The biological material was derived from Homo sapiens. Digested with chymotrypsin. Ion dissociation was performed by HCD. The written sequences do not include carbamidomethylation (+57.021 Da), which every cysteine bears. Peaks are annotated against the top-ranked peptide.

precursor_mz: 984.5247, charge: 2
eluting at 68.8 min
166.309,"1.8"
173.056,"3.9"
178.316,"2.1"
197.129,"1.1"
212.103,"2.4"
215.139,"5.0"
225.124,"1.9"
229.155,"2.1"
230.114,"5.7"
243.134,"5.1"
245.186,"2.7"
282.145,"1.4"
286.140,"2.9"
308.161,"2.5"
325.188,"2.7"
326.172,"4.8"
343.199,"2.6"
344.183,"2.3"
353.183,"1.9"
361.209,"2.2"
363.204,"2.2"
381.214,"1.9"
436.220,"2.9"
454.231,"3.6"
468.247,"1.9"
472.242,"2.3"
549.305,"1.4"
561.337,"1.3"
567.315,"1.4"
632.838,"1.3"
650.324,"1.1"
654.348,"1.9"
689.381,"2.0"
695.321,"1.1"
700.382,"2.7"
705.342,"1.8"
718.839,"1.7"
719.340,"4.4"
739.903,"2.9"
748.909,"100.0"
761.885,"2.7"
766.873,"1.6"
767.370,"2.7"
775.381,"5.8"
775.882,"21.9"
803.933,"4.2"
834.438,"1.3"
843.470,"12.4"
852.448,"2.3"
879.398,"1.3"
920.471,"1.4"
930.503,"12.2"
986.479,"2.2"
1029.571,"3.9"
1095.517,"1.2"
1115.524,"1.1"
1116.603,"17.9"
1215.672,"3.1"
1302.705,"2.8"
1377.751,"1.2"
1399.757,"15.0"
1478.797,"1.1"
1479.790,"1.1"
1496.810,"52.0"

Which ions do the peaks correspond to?
748.909 → y15 2+
1496.810 → y15
1116.603 → y11
1399.757 → y14
843.470 → y8
930.503 → y9
230.114 → internal TQ
243.134 → b2
215.139 → a2
326.172 → b3-H2O
803.933 → y16-H2O 2+
1029.571 → y10
454.231 → b4-H2O
1215.672 → y12
739.903 → y15-H2O 2+
1302.705 → y13
325.188 → internal LTQ-H2O
700.382 → y14 2+
343.199 → internal LTQ
212.103 → internal TQ-H2O
472.242 → b4
852.448 → b8
344.183 → b3
381.214 → internal PPSV
468.247 → internal PPSVS
225.124 → b2-H2O
567.315 → internal PPSVSV
282.145 → internal PPS
561.337 → y5
834.438 → b8-H2O
1479.790 → y15-NH3
1478.797 → y15-H2O

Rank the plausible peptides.
ELTQPPSVSVSPGQTARIT 99%

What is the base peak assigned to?
The ion y15 2+ gives the peak at m/z 748.909; it corresponds to the last 15 residues (PPSVSVSPGQTARIT), charge 2+.